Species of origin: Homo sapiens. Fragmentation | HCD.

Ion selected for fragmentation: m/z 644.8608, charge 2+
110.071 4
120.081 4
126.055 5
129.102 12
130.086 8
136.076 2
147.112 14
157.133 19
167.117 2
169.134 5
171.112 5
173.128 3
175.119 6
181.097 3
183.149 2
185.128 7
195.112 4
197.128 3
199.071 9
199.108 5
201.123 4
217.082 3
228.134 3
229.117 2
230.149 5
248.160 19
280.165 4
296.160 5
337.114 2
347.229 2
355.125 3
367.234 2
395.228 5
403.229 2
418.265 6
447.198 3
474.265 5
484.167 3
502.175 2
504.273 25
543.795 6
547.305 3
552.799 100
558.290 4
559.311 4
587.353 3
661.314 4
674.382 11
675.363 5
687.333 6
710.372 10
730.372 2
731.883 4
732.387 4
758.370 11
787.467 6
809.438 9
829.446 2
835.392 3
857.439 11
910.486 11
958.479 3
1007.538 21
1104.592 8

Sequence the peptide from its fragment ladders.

Precursor neutral mass is 1287.707 Da (m/z 644.8608, charge state 2+).

The y-ion series, read from the C-terminus, with a start of 19.018 (water plus a proton):
y1 147.112: +128.094 = K
y2 248.160: +101.048 = T
y3 347.229: +99.069 = V
y4 418.265: +71.036 = A
y5 547.305: +129.040 = E
y6 710.372: +163.067 = Y
y7 809.438: +99.066 = V
y8 910.486: +101.048 = T
y9 1007.538: +97.052 = P
y10 1104.592: +97.054 = P
Gap between the last y ion and the whole peptide (MH+): 184.12 = tentatively A + L/I, order unknown

These steps get as far as [184.12]PPTVYEAVTK, leaving the gaps open.

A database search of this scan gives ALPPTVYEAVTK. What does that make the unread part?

184.12: AL, 184.121 by calculation
The peptide's calculated mass is 1287.707 Da.

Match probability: 99%
Assignments:
129.102  y1-H2O
130.086  y1-NH3
136.076  immonium Y
147.112  y1
157.133  a2
167.117  b2-H2O
171.112  int(AV)
173.128  int(TV-CO)
181.097  int(PT-H2O)
185.128  b2
195.112  int(PP)
199.108  int(PT)
201.123  int(TV)
230.149  y2-H2O
248.160  y2
296.160  int(PPT)
347.229  y3
395.228  int(PPTV)
418.265  y4
504.273  y9(2+)
543.795  y10-H2O(2+)
547.305  y5
552.799  y10(2+)
558.290  int(PPTVY)
661.314  int(PTVYEA)
687.333  int(PPTVYE)
710.372  y6
809.438  y7
910.486  y8
1007.538  y9
1104.592  y10